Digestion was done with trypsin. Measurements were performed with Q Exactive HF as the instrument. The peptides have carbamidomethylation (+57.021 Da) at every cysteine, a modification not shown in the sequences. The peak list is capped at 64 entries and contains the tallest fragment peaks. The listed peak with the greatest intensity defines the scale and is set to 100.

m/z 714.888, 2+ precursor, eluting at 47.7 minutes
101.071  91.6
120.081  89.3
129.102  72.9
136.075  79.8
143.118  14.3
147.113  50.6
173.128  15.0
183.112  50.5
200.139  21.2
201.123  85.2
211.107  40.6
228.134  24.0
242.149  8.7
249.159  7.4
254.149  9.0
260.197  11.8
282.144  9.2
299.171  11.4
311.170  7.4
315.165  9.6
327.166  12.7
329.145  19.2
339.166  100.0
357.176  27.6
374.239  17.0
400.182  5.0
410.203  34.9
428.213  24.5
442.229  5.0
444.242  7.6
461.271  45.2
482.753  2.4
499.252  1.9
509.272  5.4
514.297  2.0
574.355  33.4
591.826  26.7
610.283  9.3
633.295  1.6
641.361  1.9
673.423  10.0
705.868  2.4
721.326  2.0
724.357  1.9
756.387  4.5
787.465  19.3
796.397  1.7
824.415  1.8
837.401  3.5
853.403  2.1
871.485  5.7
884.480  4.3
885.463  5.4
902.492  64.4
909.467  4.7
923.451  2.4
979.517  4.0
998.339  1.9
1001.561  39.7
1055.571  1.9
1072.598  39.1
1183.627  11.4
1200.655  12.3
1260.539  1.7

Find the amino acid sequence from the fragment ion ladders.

Charge 2+ and m/z 714.888 put the neutral mass of the precursor at 1427.761 Da.

y ladder (C-terminus first), start = water + proton (19.018):
y1 147.113: +128.095 = K
y2 260.197: +113.084 = L/I
y3 374.239: +114.042 = N
y4 461.271: +87.032 = S
y5 574.355: +113.084 = L/I
y6 673.423: +99.068 = V
y7 787.465: +114.042 = N
y8 902.492: +115.027 = D
y9 1001.561: +99.069 = V
y10 1072.598: +71.037 = A
y11 1200.655: +128.057 = Q
Taking the last y ion from MH+ leaves 228.11 = a mass that would fit D + L/I, or E + V

The b-ion series, read from the N-terminus, with a start of 1.007 (one proton):
b 357.176: +356.169 = a gap (residues unknown)
b 428.213: +71.037 = A

So far the sequence reads [228.11 Da]QAVDNVLSNLK, with masses in place of the unread parts. Leu and Ile weigh the same, so both are written L.

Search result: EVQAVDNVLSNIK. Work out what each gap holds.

228.11: EV, 228.111 by calculation
The whole peptide comes to 1427.762 Da, against 1427.761 measured.

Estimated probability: 99%
Annotated peaks: 101.071 (imm Q), 129.102 (y1-H2O), 147.113 (y1), 200.139 (internal-VQ-CO), 201.123 (a2), 211.107 (b2-H2O), 228.134 (internal-VQ), 260.197 (y2), 299.171 (internal-VQA), 315.165 (internal-LSN), 329.145 (internal-VDN), 339.166 (b3-H2O), 357.176 (b3), 374.239 (y3), 400.182 (internal-AVDN), 410.203 (b4-H2O), 428.213 (b4), 442.229 (internal-DNVL), 444.242 (y4-NH3), 461.271 (y4), 509.272 (b5-H2O), 574.355 (y5), 591.826 (y11-H2O²⁺), 641.361 (y12-H2O²⁺), 673.423 (y6), 787.465 (y7), 837.401 (b8-H2O), 884.480 (y8-H2O), 885.463 (y8-NH3), 902.492 (y8), 1001.561 (y9), 1055.571 (y10-NH3), 1072.598 (y10), 1183.627 (y11-NH3), 1200.655 (y11)